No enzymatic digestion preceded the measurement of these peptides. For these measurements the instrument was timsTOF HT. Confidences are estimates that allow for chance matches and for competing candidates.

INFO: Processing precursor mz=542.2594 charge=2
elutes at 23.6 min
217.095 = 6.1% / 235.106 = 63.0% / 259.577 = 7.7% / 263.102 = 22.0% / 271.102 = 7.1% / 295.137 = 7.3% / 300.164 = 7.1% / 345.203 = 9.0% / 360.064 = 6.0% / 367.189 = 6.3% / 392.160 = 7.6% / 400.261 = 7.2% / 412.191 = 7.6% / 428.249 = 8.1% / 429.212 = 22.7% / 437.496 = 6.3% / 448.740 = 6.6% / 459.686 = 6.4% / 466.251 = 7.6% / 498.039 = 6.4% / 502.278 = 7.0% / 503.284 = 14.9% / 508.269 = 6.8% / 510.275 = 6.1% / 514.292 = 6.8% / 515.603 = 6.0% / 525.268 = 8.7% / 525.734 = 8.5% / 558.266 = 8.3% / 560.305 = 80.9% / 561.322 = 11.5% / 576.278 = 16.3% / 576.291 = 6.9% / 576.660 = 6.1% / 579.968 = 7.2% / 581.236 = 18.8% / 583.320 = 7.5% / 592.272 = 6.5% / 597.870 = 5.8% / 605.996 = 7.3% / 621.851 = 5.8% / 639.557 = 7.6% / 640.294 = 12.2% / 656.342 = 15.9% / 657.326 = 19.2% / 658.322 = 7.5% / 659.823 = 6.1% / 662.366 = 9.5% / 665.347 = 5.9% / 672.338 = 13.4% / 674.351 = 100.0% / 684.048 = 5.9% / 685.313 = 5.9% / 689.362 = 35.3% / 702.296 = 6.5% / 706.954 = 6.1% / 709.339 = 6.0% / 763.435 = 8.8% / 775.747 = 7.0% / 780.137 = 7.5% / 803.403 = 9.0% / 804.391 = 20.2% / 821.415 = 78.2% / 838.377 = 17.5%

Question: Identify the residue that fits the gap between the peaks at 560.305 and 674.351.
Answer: Subtraction gives 114.046, which matches the residue mass of asparagine (N) (114.043).

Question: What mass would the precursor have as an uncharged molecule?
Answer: 1082.504 Da = 2 × (m/z − 1.00728).

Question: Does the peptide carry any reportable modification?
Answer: No.

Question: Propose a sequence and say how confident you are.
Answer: DFFNGKELN, near certain

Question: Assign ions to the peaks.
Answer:
mz,ion
235.106,a2
263.102,b2
392.160,b3-H2O
428.249,int. GKEL
429.212,int. NGKE
503.284,y4
560.305,y5
581.236,b5
656.342,y6-H2O
657.326,y6-NH3
674.351,y6
709.339,b6
803.403,y7-H2O
804.391,y7-NH3
821.415,y7
838.377,b7